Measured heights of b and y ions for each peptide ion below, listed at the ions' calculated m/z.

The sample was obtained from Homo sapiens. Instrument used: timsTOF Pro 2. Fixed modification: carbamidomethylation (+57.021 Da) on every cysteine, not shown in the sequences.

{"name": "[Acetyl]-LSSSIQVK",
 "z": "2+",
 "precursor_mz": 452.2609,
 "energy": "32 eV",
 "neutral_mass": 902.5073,
 "mz": [243.134, 246.181, 417.198, 530.282, 574.356, 658.341, 757.409],
 "intensity": [748, 896, 1000, 765, 774, 391, 635],
 "label": ["b2", "y2", "b4", "b5", "y5", "b6", "b7"]}

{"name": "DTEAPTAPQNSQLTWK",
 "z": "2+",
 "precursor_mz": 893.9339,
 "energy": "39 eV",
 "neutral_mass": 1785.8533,
 "mz": [333.192, 346.124, 417.162, 434.240, 514.214, 615.262, 686.299, 762.414, 876.457, 1004.516, 1025.453, 1101.569, 1172.606, 1353.628, 1370.706],
 "intensity": [1000, 405, 365, 714, 214, 190, 540, 175, 294, 270, 238, 532, 428, 167, 722],
 "label": ["y2", "b3", "b4", "y3", "b5", "b6", "b7", "y6", "y7", "y8", "b10", "y9", "y10", "b13", "y12"]}

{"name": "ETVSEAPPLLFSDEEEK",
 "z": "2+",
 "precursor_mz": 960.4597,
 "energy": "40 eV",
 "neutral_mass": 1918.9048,
 "mz": [330.166, 417.198, 534.241, 546.241, 617.278, 736.300, 883.368, 996.452, 1037.551, 1206.589, 1303.642, 1374.679, 1590.753],
 "intensity": [883, 545, 597, 571, 1000, 649, 636, 143, 273, 143, 766, 117, 792],
 "label": ["b3", "b4", "y4", "b5", "b6", "y6", "y7", "y8", "b10", "y10", "y11", "y12", "y14"]}

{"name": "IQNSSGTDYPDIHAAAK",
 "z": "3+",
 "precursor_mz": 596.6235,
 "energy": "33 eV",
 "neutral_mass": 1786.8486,
 "mz": [242.150, 249.145, 356.193, 411.727, 493.259, 497.283, 610.367, 725.394, 822.447, 985.510, 1100.537, 1345.638, 1432.670],
 "intensity": [1000, 439, 553, 795, 386, 561, 68, 379, 402, 288, 424, 356, 333],
 "label": ["b2", "y5^2+", "b3", "y8^2+", "y9^2+", "y5", "y6", "y7", "y8", "y9", "y10", "y13", "y14"]}

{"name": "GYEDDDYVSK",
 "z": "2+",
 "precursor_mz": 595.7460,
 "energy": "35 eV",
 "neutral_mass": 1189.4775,
 "mz": [234.145, 333.213, 465.162, 496.277, 611.304, 726.330, 841.357, 970.400],
 "intensity": [667, 768, 717, 687, 687, 505, 616, 1000],
 "label": ["y2", "y3", "b4", "y4", "y5", "y6", "y7", "y8"]}

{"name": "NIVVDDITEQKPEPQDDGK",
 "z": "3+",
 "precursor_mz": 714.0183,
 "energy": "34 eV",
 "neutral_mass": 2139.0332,
 "mz": [228.134, 319.161, 327.203, 434.188, 443.201, 635.799, 656.325, 659.299, 742.865, 788.342, 800.378, 857.892, 885.395, 907.426, 956.960, 968.960, 1013.490, 1013.502],
 "intensity": [660, 395, 1000, 340, 939, 361, 347, 163, 259, 347, 299, 585, 524, 442, 877, 469, 224, 197],
 "label": ["b2", "y3", "b3", "y4", "y8^2+", "y11^2+", "b6", "y6", "y13^2+", "y7", "y14^2+", "y15^2+", "y8", "y16^2+", "y17^2+", "b17^2+", "y9", "y18^2+"]}

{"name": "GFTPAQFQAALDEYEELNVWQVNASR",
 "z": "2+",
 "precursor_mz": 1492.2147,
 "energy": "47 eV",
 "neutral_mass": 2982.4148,
 "mz": [447.231, 749.362, 860.437, 1073.549, 1132.579, 1539.711],
 "intensity": [917, 643, 714, 1000, 881, 262],
 "label": ["y4", "b7", "y7", "y9", "b11", "b14"]}

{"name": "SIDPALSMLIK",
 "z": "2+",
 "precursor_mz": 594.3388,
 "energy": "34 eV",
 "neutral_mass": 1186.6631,
 "mz": [201.123, 260.197, 316.150, 373.281, 413.203, 484.240, 504.321, 591.353, 597.324, 704.438, 775.475, 872.527, 928.481, 987.554],
 "intensity": [271, 464, 479, 428, 329, 686, 314, 714, 271, 686, 500, 1000, 243, 721],
 "label": ["b2", "y2", "b3", "y3", "b4", "b5", "y4", "y5", "b6", "y6", "y7", "y8", "b9", "y9"]}